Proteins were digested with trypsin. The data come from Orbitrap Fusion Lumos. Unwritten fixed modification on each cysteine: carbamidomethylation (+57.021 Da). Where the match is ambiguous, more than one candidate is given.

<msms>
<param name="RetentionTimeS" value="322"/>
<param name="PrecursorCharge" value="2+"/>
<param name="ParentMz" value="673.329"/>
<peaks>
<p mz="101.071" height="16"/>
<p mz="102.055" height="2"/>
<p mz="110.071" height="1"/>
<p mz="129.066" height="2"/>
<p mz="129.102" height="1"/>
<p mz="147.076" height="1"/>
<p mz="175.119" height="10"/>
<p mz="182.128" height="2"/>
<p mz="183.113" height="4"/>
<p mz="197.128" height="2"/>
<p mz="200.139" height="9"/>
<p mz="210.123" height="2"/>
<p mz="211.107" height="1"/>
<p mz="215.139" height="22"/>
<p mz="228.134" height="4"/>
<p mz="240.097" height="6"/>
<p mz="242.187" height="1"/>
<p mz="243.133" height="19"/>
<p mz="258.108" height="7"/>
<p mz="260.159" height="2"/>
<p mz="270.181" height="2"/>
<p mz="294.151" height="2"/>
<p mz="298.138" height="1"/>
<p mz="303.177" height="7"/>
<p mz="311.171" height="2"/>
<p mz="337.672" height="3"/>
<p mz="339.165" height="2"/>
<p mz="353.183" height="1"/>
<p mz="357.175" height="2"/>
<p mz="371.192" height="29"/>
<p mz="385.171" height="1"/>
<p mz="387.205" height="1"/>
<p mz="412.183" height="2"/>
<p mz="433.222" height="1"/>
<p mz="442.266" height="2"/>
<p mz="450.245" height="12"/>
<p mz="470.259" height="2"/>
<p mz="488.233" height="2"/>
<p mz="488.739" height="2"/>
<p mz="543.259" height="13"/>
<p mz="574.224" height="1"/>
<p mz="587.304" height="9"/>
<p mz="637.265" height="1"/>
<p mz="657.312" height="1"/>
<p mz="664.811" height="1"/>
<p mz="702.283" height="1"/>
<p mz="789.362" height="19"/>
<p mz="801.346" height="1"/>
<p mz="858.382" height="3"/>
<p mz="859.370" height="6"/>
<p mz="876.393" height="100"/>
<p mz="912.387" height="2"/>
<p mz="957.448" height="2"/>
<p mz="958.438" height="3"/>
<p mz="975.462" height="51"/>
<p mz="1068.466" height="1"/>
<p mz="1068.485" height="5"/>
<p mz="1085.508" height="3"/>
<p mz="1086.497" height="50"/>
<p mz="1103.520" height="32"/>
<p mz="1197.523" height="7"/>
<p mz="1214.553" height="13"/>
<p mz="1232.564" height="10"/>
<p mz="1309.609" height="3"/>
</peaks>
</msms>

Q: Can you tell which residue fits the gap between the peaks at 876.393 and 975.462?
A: The gap amounts to 99.069; the matching residue is valine (V) at residue mass 99.068.

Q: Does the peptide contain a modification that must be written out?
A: No, none.

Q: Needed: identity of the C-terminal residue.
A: R = arginine.

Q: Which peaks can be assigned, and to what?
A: 876.393 is y(7), 975.462 is y(8), 1086.497 is y(9)-NH3, 1103.520 is y(9), 371.192 is b(3), 215.139 is a(2), 789.362 is y(6), 243.133 is b(2), 101.071 is immonium Q, 543.259 is y(9)-H2O^2, 1214.553 is y(10)-H2O, 450.245 is y(3), 1232.564 is y(10), 175.119 is y(1), 587.304 is y(4), 200.139 is internal-QV-CO, 303.177 is y(2), 258.108 is internal-EQ, 240.097 is internal-EQ-H2O, 859.370 is y(7)-NH3, 228.134 is internal-QV, 958.438 is y(8)-NH3, 1085.508 is y(9)-H2O, 858.382 is y(7)-H2O, 337.672 is y(5)^2, 470.259 is b(4), 488.739 is y(8)^2 iso1, 488.233 is y(8)^2, 957.448 is y(8)-H2O, 102.055 is immonium E, 339.165 is internal-EQV-H2O, 442.266 is a(4), 357.175 is internal-EQV, 657.312 is y(5)-NH3, 353.183 is b(3)-H2O, 433.222 is y(3)-NH3, 664.811 is precursor-NH3^2, 110.071 is immonium H

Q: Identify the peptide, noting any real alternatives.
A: LEQVSDSHFQR
P(correct): 0.99

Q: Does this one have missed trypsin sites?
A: No missed cleavages.

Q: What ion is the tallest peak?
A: The annotation at m/z 876.393 is y(7), which stands for the last 7 residues (SDSHFQR), charge 1+.

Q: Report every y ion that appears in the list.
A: y1, y2, y3, y4, y5, y6, y7, y8, y9 and y10.